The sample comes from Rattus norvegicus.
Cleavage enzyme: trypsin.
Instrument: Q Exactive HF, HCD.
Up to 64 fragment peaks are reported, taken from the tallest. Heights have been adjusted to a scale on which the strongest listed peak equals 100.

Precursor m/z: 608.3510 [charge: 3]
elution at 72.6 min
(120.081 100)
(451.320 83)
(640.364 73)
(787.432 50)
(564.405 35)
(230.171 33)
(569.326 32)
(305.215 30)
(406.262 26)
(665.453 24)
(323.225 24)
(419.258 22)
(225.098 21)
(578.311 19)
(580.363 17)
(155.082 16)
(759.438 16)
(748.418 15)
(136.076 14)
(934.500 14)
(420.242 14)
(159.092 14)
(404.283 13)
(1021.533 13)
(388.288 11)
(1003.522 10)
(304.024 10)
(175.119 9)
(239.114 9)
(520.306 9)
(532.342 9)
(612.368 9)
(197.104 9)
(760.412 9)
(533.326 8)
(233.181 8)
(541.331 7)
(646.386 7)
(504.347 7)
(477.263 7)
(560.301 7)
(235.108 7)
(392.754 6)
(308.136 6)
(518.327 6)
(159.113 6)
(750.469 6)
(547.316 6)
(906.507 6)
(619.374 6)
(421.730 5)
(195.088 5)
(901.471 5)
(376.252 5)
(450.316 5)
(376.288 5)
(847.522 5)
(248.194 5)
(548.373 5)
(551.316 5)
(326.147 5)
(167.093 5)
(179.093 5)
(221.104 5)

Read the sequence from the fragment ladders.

Since the precursor at m/z 608.3510 has charge 3+, its neutral mass is 1822.031 Da.

The y series goes from the C-terminus, and its starting value is water plus a proton (19.018):
y1 451.320: +432.302 = K(+304.21)
y2 564.405: +113.085 = L/I
y3 665.453: +101.048 = T
Last y ion to whole peptide (MH+): 1157.59 = an unread stretch

b ladder, starting at 1.007 for a proton, read from the N-terminus:
b1 406.262: +405.255 = T with the terminal +304.21
b2 569.326: +163.064 = Y
b3 640.364: +71.038 = A
b4 787.432: +147.068 = F
b5 934.500: +147.068 = F
b6 1021.533: +87.033 = S

Across the two ladders, b 1021.533 to the complement of y 665.453: 137.06 = H

The peptide assignment is (tmtpro)-TYAFFSHTIK(tmtpro), for which the calculated mass is 1822.027 Da. These steps cannot tell L from I.

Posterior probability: 0.99
Peak labels:
imm F: 120.08
imm Y: 136.08
int SH-CO: 197.10
int HT-H2O: 221.10
int SH: 225.10
int YA: 235.11
int HT: 239.11
whole tag: 305.22
int SHT-H2O: 308.14
int SHT: 326.15
y4-H2O++: 392.75
b1: 406.26
y1: 451.32
a2: 541.33
b2-H2O: 551.32
y2: 564.41
b2: 569.33
a3: 612.37
b3: 640.36
y3: 665.45
a4: 759.44
b4: 787.43
a5: 906.51
b5: 934.50
b6-H2O: 1003.52
b6: 1021.53